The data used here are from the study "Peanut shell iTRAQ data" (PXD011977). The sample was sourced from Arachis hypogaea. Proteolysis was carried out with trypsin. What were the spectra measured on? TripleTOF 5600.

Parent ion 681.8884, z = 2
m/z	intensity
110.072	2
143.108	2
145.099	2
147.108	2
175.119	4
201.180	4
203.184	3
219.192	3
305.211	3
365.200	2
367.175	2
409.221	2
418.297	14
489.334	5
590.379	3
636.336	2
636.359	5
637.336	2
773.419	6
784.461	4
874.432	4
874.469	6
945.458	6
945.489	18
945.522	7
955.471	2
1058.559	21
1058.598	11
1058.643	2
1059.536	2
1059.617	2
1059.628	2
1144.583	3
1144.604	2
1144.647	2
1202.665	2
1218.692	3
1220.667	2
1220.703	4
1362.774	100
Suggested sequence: (itraq8)-IATHGAVYAR, 99%
Modified residues: an iTRAQ 8-plex tag on the N-terminus
Elemental formula: C54[13C]7H99N18[15N]O16
Precursor error: -7.3 ppm
Share of listed intensity explained: 60%
Bond coverage: 7 of 9
Peak labels: y1 (175.119), y3 (409.221), y6 (636.336), y7 (773.419), y9 (945.489), b1 (418.297), b2 (489.334), b3 (590.379), b5 (784.461), prec (1362.774), int(ATHG) (367.175), immonium H (110.072), whole tag (305.211)